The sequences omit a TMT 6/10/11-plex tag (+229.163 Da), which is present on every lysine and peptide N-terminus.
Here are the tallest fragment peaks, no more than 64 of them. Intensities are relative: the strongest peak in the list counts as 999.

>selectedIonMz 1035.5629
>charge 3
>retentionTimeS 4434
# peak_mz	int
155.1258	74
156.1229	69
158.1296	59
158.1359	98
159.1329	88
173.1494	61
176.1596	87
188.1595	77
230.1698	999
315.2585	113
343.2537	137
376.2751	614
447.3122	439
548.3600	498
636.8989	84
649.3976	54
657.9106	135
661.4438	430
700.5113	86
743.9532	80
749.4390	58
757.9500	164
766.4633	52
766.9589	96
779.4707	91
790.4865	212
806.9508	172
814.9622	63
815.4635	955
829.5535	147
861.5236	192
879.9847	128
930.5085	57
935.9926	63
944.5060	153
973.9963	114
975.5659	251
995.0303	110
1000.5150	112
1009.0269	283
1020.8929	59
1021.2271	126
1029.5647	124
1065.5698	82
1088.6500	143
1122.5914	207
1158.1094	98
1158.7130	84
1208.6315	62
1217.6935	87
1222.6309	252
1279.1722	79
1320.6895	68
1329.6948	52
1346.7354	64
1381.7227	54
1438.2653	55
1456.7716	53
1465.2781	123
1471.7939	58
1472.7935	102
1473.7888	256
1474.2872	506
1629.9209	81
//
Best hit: IKEVTERAEDEEEINAELTAK
Est. probability: 99%
Formula: C125[13C]12H229N30[15N]3O47
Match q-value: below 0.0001
Peaks accounted for:
whole tag	230.1698
a1+	315.2585
b1+	343.2537
y1+	376.2751
y2+	447.3122
y3+	548.3600
b7-NH3++	649.3976
b7++	657.9106
y4+	661.4438
b2+	700.5113
b9-NH3++	749.4390
b9++	757.9500
y5+	790.4865
b10-NH3++	806.9508
b10++	815.4635
b3+	829.5535
y6+	861.5236
b11++	879.9847
b12-NH3++	935.9926
b12++	944.5060
y15++	973.9963
y7+	975.5659
b13-NH3++	1000.5150
b13++	1009.0269
parent-H2O+++	1029.5647
b14++	1065.5698
y8+	1088.6500
b15++	1122.5914
b16++	1158.1094
b6+	1158.7130
y9+	1217.6935
b17++	1222.6309
b18++	1279.1722
b19-H2O++	1320.6895
b19++	1329.6948
y10+	1346.7354
y20++	1381.7227
b10+	1629.9209

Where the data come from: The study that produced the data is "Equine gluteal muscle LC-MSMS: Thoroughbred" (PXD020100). The sample under study is from Equus caballus. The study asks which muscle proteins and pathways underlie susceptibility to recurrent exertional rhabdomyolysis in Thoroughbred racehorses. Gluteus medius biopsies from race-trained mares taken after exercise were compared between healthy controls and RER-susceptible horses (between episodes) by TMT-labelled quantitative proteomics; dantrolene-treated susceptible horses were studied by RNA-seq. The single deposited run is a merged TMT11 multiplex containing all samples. Experimental condition: strain: Thoroughbred; material: gluteus medius muscle; mixed groups: 5 RER-susceptible and 5 control horses in one TMT11 multiplex. Cleaved with trypsin. MS/MS acquired on Q Exactive HF.